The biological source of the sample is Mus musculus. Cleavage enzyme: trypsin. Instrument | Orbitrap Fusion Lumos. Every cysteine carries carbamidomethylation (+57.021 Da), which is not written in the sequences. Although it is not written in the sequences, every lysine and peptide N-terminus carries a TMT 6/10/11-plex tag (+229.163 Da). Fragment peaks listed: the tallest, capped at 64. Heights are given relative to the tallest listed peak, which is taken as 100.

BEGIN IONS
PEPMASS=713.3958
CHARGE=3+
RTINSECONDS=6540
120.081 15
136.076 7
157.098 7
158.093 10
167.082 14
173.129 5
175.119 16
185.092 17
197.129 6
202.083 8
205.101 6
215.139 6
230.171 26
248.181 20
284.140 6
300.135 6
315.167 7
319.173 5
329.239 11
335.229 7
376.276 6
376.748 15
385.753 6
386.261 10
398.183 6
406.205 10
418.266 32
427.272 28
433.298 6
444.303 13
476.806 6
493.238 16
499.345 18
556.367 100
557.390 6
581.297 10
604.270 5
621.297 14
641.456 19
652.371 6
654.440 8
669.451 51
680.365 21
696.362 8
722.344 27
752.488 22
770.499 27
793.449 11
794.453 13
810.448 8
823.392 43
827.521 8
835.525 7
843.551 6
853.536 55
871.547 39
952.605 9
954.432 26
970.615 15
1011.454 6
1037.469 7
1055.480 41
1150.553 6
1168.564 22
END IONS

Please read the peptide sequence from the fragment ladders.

The neutral mass of the precursor (m/z 713.3958, 3+) is 2137.166 Da.

Starting from water plus a proton (19.018), the y series reads from the C-terminus:
y1 175.119: +156.101 = R
y3 319.173: +144.054 = a mass that would fit G + S
y4 406.205: +87.032 = S
y5 493.238: +87.033 = S
y6 621.297: +128.059 = Q
y7 722.344: +101.047 = T
y8 823.392: +101.048 = T
y9 954.432: +131.040 = M
y10 1055.480: +101.048 = T
y11 1168.564: +113.084 = L/I
Delta (MH+ - last y): 969.61 = a gap, not read here

b series, N-terminal end first, starting from the mass of a proton (1.007):
b1 329.239: +328.232 = V with the terminal +229.16
b2 386.261: +57.022 = G
b3 499.345: +113.084 = L/I
b4 556.367: +57.022 = G
b5 669.451: +113.084 = L/I
b6 770.499: +101.048 = T
b7 871.547: +101.048 = T
b8 970.615: +99.068 = V

That gives VGLGLTTVLTMTTQSS[144.054]R; these steps do not settle the rest. L is written for L/I.

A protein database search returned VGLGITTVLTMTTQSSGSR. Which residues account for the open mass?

The gap of 144.054 is GS, calculated 144.053.
Total: 2137.162 Da calculated, 2137.166 Da from the precursor.

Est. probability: 0.99
Fragment annotation:
| m/z | ion |
|---|---|
| 158.093 | y1-NH3 |
| 175.119 | y1 |
| 197.129 | internal IT-H2O |
| 215.139 | internal IT |
| 230.171 | whole tag |
| 319.173 | y3 |
| 329.239 | b1 |
| 386.261 | b2 |
| 406.205 | y4 |
| 493.238 | y5 |
| 499.345 | b3 |
| 556.367 | b4 |
| 604.270 | y6-NH3 |
| 621.297 | y6 |
| 641.456 | a5 |
| 669.451 | b5 |
| 722.344 | y7 |
| 752.488 | b6-H2O |
| 770.499 | b6 |
| 823.392 | y8 |
| 843.551 | a7 |
| 853.536 | b7-H2O |
| 871.547 | b7 |
| 952.605 | b8-H2O |
| 954.432 | y9 |
| 970.615 | b8 |
| 1037.469 | y10-H2O |
| 1055.480 | y10 |
| 1150.553 | y11-H2O |
| 1168.564 | y11 |